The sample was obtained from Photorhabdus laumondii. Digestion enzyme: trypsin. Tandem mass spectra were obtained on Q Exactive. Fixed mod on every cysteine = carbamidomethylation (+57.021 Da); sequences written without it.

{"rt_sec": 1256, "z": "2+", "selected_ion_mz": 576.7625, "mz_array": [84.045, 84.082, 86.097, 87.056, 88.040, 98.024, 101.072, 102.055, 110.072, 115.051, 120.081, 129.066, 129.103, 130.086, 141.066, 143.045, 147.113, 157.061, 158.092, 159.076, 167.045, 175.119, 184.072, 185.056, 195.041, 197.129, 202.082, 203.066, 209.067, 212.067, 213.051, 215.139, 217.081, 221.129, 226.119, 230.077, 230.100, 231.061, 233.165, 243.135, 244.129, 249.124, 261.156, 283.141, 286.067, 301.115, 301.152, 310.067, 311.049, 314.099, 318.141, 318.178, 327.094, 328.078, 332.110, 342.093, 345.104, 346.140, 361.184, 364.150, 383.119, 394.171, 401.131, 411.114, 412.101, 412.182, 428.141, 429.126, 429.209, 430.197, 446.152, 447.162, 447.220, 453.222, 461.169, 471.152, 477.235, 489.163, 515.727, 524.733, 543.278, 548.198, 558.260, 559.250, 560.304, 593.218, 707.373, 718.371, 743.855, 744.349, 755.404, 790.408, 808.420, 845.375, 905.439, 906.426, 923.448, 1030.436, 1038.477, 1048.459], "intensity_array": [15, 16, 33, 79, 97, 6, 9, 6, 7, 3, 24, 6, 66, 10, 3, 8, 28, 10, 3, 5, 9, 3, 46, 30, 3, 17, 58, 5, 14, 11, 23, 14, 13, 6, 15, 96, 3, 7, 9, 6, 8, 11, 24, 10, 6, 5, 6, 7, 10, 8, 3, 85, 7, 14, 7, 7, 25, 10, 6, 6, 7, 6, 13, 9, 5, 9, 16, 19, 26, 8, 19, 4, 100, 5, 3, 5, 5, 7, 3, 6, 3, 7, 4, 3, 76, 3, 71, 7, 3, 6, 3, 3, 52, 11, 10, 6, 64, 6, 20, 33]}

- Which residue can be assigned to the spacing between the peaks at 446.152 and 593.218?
  The spacing comes out at 147.066. That corresponds to phenylalanine (F), residue mass 147.068.

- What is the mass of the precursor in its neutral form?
  Using (m/z − 1.00728) × 2, the mass is 1151.510 Da.

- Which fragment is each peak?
  y(1) at 147.113, y(2) at 261.156, y(3) at 318.178, y(4) at 447.220, y(5) at 560.304, y(6) at 707.373, y(7) at 808.420, y(8) at 923.448, y(9) at 1038.477, b(2) at 230.077, b(3) at 345.104, b(4) at 446.152, b(5) at 593.218, y(1)-H2O at 129.103, y(1)-NH3 at 130.086, y(2)-NH3 at 244.129, y(3)-NH3 at 301.152, y(4)-H2O at 429.209, y(4)-NH3 at 430.197, y(5)-NH3 at 543.278, y(7)-H2O at 790.408, y(8)-H2O at 905.439, y(8)-NH3 at 906.426, y(8)-H2O(2+) at 453.222, b(2)-H2O at 212.067, b(2)-NH3 at 213.051, b(3)-H2O at 327.094, b(3)-NH3 at 328.078, b(4)-H2O at 428.141, b(4)-NH3 at 429.126, a(1) at 87.056, a(2) at 202.082, int(DD-CO) at 203.066, int(IE-CO) at 215.139, int(DT) at 217.081, int(TF-CO) at 221.129, int(DD) at 231.061, int(IE) at 243.135, int(TF) at 249.124, int(EGN) at 301.115, int(DDT-H2O) at 314.099, int(DDT) at 332.110, int(DTF-H2O) at 346.140, int(DTF) at 364.150, int(DTFI) at 477.235, imm(E-H2O) at 84.045, imm(K-NH3) at 84.082, imm(L/I) at 86.097, imm(D) at 88.040, imm(E) at 102.055, imm(F) at 120.081, b(4)+i at 447.162

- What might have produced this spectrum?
  NDDTFIEGNK
Match confidence: 0.99